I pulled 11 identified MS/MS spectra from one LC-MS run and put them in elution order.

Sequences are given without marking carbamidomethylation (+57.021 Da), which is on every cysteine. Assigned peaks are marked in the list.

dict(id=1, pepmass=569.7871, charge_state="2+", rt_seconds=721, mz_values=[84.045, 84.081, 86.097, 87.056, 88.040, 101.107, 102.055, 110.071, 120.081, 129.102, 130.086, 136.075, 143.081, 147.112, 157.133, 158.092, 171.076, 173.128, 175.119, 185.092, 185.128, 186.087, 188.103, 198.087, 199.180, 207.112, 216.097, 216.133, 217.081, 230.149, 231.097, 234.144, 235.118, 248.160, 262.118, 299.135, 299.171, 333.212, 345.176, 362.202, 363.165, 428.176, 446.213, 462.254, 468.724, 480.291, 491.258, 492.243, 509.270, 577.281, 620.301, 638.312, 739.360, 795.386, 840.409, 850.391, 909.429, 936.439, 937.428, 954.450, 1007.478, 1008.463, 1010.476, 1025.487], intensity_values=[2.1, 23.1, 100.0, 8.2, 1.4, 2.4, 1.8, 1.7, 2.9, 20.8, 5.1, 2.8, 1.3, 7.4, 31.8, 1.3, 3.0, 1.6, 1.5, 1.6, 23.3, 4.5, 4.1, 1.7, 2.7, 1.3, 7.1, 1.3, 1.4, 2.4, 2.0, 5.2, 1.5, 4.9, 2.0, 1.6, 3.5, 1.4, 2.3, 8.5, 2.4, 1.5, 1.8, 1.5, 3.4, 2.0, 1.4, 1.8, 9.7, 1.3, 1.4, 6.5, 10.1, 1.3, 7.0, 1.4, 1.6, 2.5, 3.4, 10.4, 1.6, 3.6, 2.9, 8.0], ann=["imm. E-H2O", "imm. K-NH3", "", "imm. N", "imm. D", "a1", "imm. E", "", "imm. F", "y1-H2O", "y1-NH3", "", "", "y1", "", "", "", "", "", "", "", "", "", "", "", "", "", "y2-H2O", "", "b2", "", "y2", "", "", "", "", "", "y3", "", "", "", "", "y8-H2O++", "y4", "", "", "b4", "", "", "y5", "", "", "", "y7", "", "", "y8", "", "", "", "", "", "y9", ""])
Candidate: KTNFADEVSK, very likely
Modified residues: none
Share of listed intensity explained: 25%
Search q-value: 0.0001

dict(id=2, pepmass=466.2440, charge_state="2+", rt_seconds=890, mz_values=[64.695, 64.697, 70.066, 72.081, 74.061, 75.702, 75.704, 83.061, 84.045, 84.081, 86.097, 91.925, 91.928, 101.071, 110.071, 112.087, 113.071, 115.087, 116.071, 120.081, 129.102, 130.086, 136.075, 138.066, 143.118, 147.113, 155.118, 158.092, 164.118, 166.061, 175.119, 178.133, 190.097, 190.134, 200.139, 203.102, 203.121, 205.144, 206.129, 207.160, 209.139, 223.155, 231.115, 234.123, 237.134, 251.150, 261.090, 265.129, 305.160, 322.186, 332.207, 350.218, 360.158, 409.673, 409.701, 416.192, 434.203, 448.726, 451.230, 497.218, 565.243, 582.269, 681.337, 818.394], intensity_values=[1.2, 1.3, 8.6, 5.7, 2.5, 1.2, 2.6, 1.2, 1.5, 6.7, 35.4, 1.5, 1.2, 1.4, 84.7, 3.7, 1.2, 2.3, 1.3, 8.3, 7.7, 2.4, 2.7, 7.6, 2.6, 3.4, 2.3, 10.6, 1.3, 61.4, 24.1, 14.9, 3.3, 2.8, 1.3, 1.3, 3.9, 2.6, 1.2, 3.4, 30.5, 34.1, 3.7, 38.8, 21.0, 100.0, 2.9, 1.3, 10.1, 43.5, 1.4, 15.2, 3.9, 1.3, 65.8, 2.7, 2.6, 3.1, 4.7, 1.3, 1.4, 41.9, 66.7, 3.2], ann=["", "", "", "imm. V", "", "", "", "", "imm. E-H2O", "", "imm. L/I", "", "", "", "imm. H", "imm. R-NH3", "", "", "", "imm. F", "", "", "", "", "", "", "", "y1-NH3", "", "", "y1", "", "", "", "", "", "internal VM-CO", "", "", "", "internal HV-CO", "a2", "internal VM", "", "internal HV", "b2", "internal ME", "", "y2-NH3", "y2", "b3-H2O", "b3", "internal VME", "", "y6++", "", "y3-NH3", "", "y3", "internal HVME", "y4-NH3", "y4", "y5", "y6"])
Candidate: LHVMEFR, near certain
Modified residues: none
Share of listed intensity explained: 76%
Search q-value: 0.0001

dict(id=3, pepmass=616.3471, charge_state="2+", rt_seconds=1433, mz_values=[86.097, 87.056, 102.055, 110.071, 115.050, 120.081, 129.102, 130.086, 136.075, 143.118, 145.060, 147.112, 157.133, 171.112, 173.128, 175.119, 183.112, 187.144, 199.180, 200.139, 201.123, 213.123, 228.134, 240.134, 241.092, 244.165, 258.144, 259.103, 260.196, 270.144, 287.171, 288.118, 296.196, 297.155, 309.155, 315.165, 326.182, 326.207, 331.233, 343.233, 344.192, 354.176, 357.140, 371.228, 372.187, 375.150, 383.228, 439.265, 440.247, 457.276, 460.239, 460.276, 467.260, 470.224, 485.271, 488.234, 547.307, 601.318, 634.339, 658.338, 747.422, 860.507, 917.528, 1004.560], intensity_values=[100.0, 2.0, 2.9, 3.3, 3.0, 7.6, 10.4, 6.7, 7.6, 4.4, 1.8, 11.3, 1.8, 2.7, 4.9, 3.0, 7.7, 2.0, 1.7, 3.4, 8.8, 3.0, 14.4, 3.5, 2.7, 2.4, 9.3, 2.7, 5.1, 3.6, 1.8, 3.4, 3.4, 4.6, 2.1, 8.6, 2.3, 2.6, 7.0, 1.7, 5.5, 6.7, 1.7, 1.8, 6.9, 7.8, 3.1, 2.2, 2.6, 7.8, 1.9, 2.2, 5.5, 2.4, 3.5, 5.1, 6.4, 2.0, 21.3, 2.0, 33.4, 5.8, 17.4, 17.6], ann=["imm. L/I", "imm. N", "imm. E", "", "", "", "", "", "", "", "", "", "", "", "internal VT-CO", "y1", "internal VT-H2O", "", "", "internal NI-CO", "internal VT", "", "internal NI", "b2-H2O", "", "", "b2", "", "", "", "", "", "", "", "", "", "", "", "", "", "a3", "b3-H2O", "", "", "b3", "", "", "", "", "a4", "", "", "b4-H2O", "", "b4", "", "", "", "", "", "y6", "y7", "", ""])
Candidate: KENIVTMQIR, near certain
Modified residues: none
Share of listed intensity explained: 52%
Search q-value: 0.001

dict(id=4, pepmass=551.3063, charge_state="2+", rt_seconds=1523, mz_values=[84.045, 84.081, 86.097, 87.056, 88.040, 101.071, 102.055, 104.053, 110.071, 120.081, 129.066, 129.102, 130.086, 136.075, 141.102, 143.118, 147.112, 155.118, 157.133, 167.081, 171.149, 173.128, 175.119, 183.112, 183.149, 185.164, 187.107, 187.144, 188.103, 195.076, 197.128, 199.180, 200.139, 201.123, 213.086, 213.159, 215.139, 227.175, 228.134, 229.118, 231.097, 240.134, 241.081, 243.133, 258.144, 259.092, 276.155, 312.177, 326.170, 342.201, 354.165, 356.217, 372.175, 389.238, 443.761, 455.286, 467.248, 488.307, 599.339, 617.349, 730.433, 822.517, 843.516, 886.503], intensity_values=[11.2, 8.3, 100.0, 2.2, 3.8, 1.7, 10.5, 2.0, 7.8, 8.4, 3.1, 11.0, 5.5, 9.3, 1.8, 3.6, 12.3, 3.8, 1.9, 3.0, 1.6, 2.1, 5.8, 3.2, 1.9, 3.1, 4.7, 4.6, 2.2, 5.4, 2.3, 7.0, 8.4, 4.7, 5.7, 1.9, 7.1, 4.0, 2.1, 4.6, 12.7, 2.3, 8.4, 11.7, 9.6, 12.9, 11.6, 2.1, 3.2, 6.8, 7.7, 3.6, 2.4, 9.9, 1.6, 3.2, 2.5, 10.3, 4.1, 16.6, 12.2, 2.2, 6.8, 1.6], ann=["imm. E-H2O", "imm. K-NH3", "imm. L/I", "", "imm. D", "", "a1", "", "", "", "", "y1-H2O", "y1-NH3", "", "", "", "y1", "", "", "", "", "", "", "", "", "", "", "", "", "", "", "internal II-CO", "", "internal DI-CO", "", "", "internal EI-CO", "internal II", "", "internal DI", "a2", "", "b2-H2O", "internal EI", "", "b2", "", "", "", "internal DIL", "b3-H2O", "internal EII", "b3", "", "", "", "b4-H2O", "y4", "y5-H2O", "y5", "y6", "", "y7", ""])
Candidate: EEIIEDILK, near certain
Modified residues: none
Share of listed intensity explained: 67%
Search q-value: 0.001

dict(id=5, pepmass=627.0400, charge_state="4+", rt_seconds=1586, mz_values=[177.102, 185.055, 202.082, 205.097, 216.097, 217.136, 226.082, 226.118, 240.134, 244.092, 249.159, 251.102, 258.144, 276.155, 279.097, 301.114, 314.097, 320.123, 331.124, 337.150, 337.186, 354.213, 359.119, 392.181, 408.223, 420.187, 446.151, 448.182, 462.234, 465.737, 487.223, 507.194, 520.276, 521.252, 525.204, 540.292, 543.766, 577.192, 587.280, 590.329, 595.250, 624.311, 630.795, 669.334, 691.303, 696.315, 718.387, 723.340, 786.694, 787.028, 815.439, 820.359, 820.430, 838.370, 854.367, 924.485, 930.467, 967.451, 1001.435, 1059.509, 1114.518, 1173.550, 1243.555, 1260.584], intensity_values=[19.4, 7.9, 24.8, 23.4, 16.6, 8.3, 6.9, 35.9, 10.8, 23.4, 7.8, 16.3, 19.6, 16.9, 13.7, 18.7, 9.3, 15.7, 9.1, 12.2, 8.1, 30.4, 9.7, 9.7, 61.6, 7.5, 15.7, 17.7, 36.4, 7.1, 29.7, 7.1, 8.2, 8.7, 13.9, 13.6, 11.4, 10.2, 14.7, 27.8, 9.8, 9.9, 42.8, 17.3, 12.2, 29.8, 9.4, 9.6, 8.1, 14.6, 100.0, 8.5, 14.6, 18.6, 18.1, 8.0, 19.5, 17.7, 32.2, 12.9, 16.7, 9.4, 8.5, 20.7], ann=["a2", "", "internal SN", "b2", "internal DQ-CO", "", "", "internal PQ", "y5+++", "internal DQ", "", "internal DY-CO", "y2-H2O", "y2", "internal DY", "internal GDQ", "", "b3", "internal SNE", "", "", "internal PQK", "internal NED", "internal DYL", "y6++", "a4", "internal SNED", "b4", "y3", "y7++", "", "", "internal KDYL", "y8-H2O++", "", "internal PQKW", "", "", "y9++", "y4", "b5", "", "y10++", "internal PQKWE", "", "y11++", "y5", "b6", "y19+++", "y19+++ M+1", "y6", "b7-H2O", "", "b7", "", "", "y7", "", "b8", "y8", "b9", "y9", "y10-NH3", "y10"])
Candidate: FGDQFKDYLMSNEDPQKWEK, near certain
Modified residues: none
Share of listed intensity explained: 81%
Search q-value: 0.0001

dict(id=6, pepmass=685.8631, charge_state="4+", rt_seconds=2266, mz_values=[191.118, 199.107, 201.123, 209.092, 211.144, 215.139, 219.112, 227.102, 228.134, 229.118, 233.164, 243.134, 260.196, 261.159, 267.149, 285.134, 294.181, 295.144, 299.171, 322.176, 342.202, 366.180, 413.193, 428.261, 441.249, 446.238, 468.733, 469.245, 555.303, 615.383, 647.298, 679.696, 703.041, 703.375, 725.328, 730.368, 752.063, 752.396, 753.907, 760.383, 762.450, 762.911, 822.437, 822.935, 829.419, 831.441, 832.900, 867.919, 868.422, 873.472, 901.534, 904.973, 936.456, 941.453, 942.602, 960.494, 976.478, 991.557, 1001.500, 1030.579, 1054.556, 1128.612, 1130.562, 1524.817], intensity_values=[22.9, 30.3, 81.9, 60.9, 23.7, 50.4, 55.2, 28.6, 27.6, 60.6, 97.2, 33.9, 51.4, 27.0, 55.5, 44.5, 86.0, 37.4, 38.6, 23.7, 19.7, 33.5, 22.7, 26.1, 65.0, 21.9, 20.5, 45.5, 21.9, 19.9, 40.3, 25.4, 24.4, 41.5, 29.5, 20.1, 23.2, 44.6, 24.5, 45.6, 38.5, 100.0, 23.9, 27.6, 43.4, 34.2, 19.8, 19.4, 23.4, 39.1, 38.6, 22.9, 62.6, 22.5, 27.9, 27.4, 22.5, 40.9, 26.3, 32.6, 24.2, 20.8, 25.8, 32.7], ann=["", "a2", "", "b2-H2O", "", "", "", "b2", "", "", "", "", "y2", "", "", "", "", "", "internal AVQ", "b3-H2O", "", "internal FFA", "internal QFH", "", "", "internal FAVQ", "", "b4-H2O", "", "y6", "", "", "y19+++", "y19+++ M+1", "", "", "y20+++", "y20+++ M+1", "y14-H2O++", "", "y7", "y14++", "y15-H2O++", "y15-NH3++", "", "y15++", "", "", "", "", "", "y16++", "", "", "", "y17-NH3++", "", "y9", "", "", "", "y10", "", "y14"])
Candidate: EPLFFAVQFHPEVAHTQFGNALLK, very likely
Modified residues: none
Share of listed intensity explained: 38%
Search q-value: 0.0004

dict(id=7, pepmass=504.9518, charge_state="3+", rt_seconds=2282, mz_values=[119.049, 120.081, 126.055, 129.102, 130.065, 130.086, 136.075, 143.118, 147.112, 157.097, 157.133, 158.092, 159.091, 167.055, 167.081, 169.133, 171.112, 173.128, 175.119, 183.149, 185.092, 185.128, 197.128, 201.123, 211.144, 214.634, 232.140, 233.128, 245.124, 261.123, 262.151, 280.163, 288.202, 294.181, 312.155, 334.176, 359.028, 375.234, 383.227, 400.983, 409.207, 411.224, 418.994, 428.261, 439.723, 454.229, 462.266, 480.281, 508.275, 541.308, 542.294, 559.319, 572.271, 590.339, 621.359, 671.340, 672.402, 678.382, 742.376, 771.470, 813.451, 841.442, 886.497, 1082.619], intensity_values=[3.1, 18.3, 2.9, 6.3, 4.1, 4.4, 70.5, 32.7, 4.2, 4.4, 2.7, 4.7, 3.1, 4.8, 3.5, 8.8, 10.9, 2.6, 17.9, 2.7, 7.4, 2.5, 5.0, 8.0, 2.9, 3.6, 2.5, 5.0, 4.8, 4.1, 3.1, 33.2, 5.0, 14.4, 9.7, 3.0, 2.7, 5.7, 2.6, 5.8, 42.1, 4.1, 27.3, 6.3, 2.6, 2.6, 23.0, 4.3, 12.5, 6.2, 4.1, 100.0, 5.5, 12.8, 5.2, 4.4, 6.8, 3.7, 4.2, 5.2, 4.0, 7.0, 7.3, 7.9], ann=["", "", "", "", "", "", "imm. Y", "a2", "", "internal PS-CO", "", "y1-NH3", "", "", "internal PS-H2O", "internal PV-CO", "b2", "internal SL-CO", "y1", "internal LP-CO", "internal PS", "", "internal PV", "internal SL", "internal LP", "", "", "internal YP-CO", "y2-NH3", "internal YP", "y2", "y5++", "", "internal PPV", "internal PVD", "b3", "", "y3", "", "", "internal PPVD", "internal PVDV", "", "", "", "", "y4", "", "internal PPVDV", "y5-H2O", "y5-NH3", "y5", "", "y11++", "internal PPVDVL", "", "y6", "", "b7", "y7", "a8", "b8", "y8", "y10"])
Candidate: GIYPPVDVLPSLSR, near certain
Modified residues: none
Share of listed intensity explained: 79%
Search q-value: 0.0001

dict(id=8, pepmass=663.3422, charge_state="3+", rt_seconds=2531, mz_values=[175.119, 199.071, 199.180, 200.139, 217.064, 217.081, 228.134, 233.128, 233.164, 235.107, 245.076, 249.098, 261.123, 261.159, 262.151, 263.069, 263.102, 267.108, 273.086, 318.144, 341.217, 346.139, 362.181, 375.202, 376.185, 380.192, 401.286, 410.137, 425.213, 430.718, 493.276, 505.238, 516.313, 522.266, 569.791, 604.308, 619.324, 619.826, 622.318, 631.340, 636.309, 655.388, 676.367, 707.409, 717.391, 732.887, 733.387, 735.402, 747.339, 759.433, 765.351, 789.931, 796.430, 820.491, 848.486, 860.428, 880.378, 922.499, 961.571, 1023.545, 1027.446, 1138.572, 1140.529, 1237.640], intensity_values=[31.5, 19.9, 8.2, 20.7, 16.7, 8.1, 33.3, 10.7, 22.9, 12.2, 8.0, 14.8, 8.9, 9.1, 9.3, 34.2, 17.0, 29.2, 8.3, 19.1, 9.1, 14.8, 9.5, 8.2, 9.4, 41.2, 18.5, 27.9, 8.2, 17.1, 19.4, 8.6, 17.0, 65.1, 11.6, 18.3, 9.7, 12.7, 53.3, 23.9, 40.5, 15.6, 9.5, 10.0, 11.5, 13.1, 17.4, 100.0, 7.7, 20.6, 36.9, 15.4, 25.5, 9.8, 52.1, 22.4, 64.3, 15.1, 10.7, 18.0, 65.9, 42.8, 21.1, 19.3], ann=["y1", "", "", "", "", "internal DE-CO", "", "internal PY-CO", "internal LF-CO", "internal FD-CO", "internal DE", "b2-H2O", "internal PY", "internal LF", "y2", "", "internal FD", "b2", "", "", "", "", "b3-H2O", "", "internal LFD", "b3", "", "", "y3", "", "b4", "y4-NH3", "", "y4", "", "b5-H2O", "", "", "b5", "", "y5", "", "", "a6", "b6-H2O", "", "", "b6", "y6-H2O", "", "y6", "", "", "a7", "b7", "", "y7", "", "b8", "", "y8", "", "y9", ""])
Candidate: EHIIELILFDENPYSR, near certain
Modified residues: none
Share of listed intensity explained: 60%
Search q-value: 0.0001

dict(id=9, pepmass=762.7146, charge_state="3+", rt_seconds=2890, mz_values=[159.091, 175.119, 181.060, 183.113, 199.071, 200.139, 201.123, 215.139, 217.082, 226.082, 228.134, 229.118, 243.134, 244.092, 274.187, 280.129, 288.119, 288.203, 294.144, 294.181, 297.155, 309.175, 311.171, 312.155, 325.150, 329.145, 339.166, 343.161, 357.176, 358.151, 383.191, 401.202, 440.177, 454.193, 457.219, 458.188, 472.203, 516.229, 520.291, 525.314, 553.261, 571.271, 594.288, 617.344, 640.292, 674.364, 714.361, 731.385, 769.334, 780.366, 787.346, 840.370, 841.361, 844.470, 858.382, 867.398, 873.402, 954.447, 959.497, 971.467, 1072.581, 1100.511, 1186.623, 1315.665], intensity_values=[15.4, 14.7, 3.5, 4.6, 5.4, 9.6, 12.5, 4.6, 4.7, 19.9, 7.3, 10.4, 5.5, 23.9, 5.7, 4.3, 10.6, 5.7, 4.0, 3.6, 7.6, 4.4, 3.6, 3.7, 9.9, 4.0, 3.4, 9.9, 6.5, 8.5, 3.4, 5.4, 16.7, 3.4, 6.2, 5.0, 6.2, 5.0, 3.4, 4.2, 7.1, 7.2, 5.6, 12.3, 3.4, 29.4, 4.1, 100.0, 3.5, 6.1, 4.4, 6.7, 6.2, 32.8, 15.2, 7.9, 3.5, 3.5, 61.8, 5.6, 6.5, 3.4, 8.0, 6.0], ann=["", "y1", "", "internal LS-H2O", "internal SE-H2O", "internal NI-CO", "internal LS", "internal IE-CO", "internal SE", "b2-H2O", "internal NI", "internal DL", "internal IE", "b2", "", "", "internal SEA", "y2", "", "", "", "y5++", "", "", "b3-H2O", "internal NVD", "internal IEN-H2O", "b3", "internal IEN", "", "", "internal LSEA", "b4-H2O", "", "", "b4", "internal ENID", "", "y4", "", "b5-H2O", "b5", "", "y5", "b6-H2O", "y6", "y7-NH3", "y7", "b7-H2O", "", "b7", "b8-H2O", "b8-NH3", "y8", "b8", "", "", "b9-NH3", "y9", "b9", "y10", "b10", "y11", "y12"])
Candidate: ENVDLSEAIENIDIGGPTMIR, near certain
Modified residues: none
Share of listed intensity explained: 84%
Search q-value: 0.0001

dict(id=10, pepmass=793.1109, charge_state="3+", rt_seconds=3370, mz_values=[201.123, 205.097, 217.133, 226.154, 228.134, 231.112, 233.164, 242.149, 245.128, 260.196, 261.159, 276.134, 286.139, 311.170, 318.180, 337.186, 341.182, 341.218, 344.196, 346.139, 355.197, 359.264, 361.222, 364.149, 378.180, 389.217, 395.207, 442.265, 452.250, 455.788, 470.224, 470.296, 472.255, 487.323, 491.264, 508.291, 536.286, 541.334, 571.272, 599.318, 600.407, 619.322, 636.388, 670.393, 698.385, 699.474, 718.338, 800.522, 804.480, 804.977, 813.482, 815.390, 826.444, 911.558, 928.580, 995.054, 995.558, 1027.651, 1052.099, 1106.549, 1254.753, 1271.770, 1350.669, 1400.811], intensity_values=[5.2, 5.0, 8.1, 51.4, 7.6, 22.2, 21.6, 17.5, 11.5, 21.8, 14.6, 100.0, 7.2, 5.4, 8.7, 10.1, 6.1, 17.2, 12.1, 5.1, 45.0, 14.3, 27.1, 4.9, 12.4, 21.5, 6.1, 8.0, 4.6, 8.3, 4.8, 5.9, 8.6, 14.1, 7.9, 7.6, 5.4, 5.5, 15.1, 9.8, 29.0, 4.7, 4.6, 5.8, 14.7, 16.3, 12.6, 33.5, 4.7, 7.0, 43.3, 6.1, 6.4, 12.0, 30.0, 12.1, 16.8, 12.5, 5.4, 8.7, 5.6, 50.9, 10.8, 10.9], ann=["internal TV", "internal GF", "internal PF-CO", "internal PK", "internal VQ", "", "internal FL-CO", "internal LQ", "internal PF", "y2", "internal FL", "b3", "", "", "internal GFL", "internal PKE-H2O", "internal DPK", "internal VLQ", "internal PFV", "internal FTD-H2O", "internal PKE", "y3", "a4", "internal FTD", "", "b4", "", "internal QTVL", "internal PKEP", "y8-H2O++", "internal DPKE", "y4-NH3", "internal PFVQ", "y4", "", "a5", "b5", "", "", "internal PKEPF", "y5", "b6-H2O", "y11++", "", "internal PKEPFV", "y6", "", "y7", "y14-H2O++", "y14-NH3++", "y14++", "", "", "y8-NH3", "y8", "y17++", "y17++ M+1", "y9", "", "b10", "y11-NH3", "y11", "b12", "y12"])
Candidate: AGFLFTDPKEPFVQTVLQVLK, near certain
Modified residues: none
Share of listed intensity explained: 88%
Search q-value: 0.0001

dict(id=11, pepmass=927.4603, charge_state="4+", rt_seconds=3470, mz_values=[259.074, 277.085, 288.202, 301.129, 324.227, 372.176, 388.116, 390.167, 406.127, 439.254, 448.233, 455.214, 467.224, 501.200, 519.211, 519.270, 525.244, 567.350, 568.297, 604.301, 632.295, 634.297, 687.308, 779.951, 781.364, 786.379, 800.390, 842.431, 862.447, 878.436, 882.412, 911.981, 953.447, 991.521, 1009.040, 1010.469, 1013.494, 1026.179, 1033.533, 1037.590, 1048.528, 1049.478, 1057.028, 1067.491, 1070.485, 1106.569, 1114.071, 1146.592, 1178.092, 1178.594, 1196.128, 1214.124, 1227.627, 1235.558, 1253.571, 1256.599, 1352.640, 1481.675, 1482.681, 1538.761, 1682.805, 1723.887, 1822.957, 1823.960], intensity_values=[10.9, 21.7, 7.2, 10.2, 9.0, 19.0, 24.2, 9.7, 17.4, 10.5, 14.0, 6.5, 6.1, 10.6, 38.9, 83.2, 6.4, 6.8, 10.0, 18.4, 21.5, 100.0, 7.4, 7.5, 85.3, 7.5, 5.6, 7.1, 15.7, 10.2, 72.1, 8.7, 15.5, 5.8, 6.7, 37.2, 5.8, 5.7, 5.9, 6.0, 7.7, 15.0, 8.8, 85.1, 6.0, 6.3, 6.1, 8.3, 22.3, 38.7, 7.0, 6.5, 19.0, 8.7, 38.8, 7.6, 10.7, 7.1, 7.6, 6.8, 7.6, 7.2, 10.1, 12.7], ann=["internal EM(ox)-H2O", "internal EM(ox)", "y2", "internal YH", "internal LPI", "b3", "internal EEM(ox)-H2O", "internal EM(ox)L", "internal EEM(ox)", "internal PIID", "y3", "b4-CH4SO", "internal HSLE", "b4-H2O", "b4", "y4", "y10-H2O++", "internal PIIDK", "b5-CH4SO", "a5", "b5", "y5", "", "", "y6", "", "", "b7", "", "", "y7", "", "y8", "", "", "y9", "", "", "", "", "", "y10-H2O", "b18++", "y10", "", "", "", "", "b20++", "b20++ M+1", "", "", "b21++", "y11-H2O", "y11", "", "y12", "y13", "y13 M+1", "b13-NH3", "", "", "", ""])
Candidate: IEEM(ox)LPIIDKLDEIGYHSLEVWGGATFDACLR, near certain
Modified residues: oxidation on M4
Share of listed intensity explained: 83%
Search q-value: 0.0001

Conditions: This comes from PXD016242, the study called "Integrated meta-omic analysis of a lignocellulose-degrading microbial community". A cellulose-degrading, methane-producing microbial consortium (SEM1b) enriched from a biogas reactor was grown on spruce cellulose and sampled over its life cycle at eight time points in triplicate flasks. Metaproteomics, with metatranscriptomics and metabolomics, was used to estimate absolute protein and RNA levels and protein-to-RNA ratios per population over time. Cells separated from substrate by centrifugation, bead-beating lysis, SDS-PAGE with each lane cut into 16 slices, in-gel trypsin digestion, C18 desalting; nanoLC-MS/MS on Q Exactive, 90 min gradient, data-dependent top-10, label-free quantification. For digestion, trypsin was used. Spectra from Q Exactive, fragmentation method HCD.